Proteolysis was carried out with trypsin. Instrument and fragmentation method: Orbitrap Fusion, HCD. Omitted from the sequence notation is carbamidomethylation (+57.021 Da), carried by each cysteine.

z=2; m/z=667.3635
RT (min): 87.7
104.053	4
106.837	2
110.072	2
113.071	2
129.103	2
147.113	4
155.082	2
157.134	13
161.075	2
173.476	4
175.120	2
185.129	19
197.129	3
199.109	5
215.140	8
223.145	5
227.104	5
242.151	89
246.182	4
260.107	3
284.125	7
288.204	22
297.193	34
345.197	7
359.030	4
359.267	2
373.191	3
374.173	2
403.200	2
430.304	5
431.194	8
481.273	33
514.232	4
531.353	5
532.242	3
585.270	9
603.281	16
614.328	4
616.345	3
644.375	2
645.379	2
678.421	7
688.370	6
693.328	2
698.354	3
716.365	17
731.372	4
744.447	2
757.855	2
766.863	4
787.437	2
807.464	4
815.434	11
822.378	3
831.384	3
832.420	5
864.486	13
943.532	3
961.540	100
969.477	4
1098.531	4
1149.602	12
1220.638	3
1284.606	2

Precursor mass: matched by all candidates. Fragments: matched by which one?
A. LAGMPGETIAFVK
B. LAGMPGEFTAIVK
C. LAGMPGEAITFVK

Option B. Per candidate, the matched b and y ions number 12 for A, 15 for B and 12 for C.

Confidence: 99%
Assigned peaks:
y1	147.113
y2	246.182
y3	359.267
y4	430.304
y5	531.353
y6	678.421
y7	807.464
y8	864.486
y9	961.540
y9++	481.273
y11	1149.602
y12	1220.638
b2	185.129
b3	242.151
b4	373.191
y1-H2O	129.103
y9-H2O	943.532
a2	157.134
a4	345.197
internal PG	155.082
internal AGM	260.107
internal PGE	284.125
internal PGEF	431.194
internal PGEFT	532.242
internal PGEFTA	603.281
immonium M	104.053
Likely interfering peptide: ELPEFTWEHTDAAADLR, charge 3, m/z 667.65; its peaks: y1 175.120, y2 288.204, y6 616.345, y7 731.372, y8 832.420, y9 969.477, y11 1284.606